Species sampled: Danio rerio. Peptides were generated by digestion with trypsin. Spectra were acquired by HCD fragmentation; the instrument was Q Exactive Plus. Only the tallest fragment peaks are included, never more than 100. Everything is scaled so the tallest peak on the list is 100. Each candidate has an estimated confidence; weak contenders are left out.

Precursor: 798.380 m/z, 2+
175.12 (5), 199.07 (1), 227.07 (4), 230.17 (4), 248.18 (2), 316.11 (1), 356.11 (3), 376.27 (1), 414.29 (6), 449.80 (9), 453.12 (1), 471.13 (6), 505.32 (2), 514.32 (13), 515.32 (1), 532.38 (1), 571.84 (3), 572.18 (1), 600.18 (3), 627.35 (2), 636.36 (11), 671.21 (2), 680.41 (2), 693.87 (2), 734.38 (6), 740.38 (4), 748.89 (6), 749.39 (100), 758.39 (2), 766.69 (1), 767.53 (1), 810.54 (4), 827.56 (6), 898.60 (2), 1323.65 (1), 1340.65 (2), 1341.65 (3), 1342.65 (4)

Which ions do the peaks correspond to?
y1 = 175.12; b2-H3PO4 = 227.07; cleaved tag = 230.17; internal DEA = 316.11; b3-H3PO4 = 356.11; y5^2 = 414.29; y6^2 = 449.80; b4-H3PO4 = 471.13; y7-H2O^2 = 505.32; y7^2 = 514.32; y2 = 532.38; y8^2 = 571.84; b5-H3PO4 = 600.18; y9-H2O^2 = 627.35; y9^2 = 636.36; b6-H3PO4 = 671.21; y10^2 = 693.87; precursor-H3PO4^2 = 749.39; y5-NH3 = 810.54; y5 = 827.56; y6 = 898.60; b10-H3PO4 = 1323.65

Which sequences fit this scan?
[+42.0106]-S[+79.9663]DEDEAPVVK[+229.1629]R - 99%

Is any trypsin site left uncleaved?
1 found, after K10.

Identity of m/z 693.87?
For m/z 693.87, the assignment is y10^2: the last 10 residues (DEDEAPVVKR), charge 2+.